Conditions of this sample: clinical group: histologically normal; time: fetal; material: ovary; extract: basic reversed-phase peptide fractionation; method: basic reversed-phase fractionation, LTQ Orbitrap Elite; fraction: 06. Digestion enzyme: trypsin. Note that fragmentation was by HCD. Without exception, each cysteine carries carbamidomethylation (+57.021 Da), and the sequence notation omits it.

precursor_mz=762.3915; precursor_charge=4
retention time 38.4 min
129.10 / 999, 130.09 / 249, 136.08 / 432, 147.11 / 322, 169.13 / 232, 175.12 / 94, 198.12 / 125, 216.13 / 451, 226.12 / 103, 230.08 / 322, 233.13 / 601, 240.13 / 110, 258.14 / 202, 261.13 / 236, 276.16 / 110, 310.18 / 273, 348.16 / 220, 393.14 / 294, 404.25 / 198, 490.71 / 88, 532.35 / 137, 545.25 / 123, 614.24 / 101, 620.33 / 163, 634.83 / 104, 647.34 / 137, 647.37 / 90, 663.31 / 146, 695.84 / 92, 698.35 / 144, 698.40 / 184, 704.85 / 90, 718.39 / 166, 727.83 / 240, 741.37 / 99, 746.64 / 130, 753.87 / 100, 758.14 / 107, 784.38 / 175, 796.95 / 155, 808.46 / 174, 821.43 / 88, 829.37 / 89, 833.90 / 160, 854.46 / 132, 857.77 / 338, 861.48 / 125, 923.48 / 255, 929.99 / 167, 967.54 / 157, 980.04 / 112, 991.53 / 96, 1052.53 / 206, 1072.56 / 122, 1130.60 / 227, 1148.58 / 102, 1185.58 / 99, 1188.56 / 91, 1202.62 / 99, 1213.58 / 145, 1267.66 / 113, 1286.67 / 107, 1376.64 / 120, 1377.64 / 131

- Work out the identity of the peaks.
  y1 (147.11), y2 (276.16), y3 (404.25), y4 (532.35), y6 (808.46), y7 (923.48), y8 (1052.53), y10 (1267.66), y13²⁺ (796.95), y14²⁺ (861.48), y15²⁺ (929.99), y15³⁺ (620.33), y22³⁺ (857.77), b2 (261.13), b3 (348.16), b10²⁺ (545.25), b11 (1188.56), b12²⁺ (663.31), b13²⁺ (727.83), b14²⁺ (784.38), b15²⁺ (833.90), y1-H2O (129.10), y1-NH3 (130.09), y2-H2O (258.14), b8-NH3 (829.37), a2 (233.13), prec-NH3⁴⁺ (758.14), internal SK-H2O (198.12), internal SK (216.13), internal PADSQD (614.24)

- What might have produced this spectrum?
  M[+15.9949]ISKPADSQDVHELVLSKEDFEKKEK (confidence 0.99)

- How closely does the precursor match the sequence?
  m/z calculated: 762.3905. Resulting error: +1.3 ppm.

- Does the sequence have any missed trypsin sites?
  3 found, after K18, K23 and K24.

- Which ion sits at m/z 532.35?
  The identity of the m/z 532.35 peak is y4: the last 4 residues (KKEK), charge 1+.

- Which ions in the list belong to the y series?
  y1, y2, y3, y4, y6, y7, y8, y10, y13, y14, y15 and y22.